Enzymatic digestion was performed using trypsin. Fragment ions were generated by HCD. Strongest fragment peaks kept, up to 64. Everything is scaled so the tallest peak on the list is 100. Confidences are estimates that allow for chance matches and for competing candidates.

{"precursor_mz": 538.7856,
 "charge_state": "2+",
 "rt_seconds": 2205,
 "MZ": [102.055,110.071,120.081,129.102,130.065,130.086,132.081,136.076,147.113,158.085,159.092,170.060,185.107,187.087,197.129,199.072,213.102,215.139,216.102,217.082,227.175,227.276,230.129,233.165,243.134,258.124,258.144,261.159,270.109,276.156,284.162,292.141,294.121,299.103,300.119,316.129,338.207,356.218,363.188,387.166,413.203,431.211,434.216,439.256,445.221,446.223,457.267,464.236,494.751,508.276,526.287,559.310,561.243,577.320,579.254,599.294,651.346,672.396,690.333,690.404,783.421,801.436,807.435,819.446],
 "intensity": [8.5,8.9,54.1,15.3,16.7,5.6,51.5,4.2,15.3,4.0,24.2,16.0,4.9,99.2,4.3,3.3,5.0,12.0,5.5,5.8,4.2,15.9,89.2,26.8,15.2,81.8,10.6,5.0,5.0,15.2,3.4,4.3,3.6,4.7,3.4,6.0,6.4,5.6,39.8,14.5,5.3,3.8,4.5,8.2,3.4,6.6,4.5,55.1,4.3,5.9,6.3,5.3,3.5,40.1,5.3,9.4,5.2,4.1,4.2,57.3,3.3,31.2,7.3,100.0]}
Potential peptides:
1) AWELLTSEK	99%
PTMs: none
Chemical formula: C49H77N11O16
Error: +1.6 ppm
Bonds covered: 7 of 8
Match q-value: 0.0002
Neutral mass: 1075.557 Da
Termini: one end was not made by the enzyme
Labelled peaks:
819.446: y(7)
230.129: a(2)
258.124: b(2)
690.404: y(6)
464.236: y(4)
577.320: y(5)
363.188: y(3)
801.436: y(7)-H2O
159.092: imm(W)
129.102: y(1)-H2O
147.113: y(1)
243.134: int EL
276.156: y(2)
387.166: b(3)
215.139: int LT
258.144: y(2)-H2O
102.055: imm(E)
446.223: y(4)-H2O
338.207: int ELL-H2O
316.129: int WE
217.082: int SE
356.218: int ELL
130.086: y(1)-NH3
559.310: y(5)-H2O
457.267: int ELLT
197.129: int LT-H2O
494.751: y(8)-NH3++
227.175: int LL
672.396: y(6)-H2O
431.211: int LTSE
199.072: int SE-H2O